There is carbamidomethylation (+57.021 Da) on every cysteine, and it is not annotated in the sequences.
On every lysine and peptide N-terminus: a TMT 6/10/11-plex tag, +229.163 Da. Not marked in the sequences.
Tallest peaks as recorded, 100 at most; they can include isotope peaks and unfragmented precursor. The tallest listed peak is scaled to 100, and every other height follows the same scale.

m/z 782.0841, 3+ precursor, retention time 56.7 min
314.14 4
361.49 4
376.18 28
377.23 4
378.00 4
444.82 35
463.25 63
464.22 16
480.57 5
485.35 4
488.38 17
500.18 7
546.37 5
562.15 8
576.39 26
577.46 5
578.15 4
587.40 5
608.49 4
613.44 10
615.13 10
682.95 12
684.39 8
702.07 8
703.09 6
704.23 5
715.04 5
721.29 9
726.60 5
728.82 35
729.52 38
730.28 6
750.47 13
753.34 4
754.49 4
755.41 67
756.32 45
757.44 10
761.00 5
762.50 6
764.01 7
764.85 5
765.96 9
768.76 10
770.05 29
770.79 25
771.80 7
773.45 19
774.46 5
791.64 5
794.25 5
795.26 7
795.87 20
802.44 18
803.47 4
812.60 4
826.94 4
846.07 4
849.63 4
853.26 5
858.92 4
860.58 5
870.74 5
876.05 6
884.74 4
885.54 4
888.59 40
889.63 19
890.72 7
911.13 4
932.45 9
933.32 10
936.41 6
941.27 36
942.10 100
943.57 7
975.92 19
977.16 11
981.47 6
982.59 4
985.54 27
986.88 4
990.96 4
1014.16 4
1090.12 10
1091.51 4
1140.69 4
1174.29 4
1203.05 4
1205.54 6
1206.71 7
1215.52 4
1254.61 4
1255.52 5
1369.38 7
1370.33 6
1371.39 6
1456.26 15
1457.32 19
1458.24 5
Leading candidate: AALQAAPESADDSPSQLSK
How sure: confident
Mods: only the fixed ones
Mass error: -0.8 ppm
Matched intensity: 41%
Cleavages seen: 12 of 18
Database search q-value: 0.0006
Protein match: Forkhead box protein O3 (Foxo3, Q9WVH4)
Position in protein: 271-289
Precursor neutral mass: 2343.230 Da
Stretches of unproven order: A1-L3, P7-E8, S9-A10, P14-Q16
Peak annotations: 755.41 (b6), 463.25 (y2), 888.59 (y6), 941.27 (b17++), 444.82 (y6++), 728.82 (b13++), 376.18 (y1), 576.39 (y3), 795.87 (y13++), 889.63 (y6 isotope), 773.45 (y5-H2O), 975.92 (b18-H2O++), 488.38 (y7++), 464.22 (y2 isotope), 613.44 (b4), 932.45 (b17-H2O++), 684.39 (b5), 981.47 (b8), 1205.54 (y9), 577.46 (y3 isotope), 982.59 (b8 isotope), 1254.61 (b11), 377.23 (y1 isotope), 485.35 (b3)

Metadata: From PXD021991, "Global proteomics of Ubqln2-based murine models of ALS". Organisms in this study: Homo sapiens and Mus musculus. Sample details: material: hippocampus; tmt channels: Ubqln2 knockout and wild type littermates mixed; method: TMT10-plex SPS-MS3, Orbitrap Fusion; fraction: 1. Digestion of the proteins employed trypsin. Fragmentation by CID. Fragment tolerance: 0.5 m/z.